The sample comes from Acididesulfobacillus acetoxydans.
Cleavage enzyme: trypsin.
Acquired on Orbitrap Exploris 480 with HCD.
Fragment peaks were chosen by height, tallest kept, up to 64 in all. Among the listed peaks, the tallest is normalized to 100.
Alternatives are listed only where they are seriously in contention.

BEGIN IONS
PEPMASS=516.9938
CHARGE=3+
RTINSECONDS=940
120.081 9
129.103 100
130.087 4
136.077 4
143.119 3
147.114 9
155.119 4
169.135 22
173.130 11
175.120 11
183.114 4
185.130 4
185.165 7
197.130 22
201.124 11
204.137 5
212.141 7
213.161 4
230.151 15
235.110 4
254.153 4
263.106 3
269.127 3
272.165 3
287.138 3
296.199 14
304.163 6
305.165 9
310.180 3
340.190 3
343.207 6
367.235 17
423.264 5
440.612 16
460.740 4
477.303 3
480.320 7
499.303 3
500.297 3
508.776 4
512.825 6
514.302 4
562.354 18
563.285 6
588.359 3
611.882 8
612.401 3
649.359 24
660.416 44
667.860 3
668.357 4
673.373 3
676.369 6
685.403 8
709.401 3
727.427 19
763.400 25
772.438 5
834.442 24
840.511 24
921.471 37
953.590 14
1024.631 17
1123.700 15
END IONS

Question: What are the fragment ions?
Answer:
  129.103 y1-H2O
  130.087 y1-NH3
  147.114 y1
  204.137 y2
  212.141 b2-H2O
  230.151 b2
  296.199 internal PVV
  310.180 b3-NH3
  367.235 internal PVVA
  440.612 y13+++
  477.303 y9++
  480.320 internal PVVAI
  512.825 y10++
  514.302 y5
  562.354 y11++
  611.882 y12++
  660.416 y13++
  727.427 y7
  840.511 y8
  953.590 y9
  1024.631 y10
  1123.700 y11

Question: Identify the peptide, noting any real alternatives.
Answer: TKPVVAILGRPNVGK
Chance of being right: 0.99